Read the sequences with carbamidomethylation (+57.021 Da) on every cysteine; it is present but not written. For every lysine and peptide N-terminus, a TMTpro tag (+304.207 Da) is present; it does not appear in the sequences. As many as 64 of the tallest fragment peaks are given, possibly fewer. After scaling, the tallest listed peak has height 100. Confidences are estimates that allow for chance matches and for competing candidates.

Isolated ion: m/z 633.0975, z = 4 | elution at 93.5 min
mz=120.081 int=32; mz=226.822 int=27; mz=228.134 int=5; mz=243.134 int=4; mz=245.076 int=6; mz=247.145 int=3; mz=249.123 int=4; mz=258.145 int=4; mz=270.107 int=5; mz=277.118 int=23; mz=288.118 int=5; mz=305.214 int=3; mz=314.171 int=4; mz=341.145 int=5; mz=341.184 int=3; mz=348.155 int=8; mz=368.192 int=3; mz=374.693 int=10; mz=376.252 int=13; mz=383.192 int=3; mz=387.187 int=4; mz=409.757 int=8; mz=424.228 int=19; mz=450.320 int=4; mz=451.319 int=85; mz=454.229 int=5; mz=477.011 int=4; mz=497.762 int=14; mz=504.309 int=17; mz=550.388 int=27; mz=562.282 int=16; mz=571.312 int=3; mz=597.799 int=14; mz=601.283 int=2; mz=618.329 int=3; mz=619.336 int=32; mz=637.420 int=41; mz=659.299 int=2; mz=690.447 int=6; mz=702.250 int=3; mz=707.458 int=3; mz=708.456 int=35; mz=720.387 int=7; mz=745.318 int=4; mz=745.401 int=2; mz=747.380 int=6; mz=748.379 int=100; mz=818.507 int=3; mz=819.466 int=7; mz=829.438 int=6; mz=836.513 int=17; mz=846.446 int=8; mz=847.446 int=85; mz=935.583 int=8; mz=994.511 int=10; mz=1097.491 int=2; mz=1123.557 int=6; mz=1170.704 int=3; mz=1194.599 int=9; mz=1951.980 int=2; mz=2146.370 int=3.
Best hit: AQDEVFEALESAVQASVK
ID confidence: 0.99
Modifications: only the fixed ones | Molecular formula: C99[13C]14H183N23[15N]4O37 | Calculated monoisotopic mass: 2528.3619 Da | Precursor mass error: -0.4 ppm | Backbone bonds with an ion: 14 of 17 | From protein: Putative phosphoenolpyruvate carboxylase (Bd1052, Q6MP17) | Position in protein: 55-72 | Taxon: Bdellovibrio bacteriovorus | Measured neutral mass: 2528.361 Da | Residues whose order the peaks leave open: L9-A12
Explained peaks:
ion	m/z
b4	748.379
b5	847.446
y1	451.319
y3	637.420
y4	708.456
F immonium	120.081
b3	619.336
y2	550.388
internal FE	277.118
b2	504.309
y5	836.513
b1	376.252
b6	994.511
b8	1194.599
y6	935.583
internal FEA	348.155
y5-H2O++	409.757
a4	720.387
internal DE	245.076
b5-H2O	829.438
b7	1123.557
y4-H2O	690.447
internal ESA-H2O	270.107
internal ESA	288.118
internal VQ	228.134
internal LE	243.134
internal FE-CO	249.123
internal EAL	314.171
internal ESAV	387.187
internal SAV	258.145
cleaved tag	305.214
internal VF	247.145
y5-H2O	818.507

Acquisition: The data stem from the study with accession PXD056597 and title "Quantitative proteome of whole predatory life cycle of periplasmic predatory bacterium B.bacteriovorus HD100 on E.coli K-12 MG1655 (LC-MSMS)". Sample source (organism): Bdellovibrio bacteriovorus HD100. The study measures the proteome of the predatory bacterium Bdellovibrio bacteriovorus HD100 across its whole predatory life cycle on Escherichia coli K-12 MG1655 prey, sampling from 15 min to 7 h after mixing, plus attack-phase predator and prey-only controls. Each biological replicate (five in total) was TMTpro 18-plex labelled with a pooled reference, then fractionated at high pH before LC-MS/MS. Recorded for this sample: strain: HD100 and K-12 MG1655; material: cell pellet; genotype: wild type; medium: Ca/HEPES buffer. The protease here was trypsin. What were the spectra measured on? Orbitrap Fusion Lumos.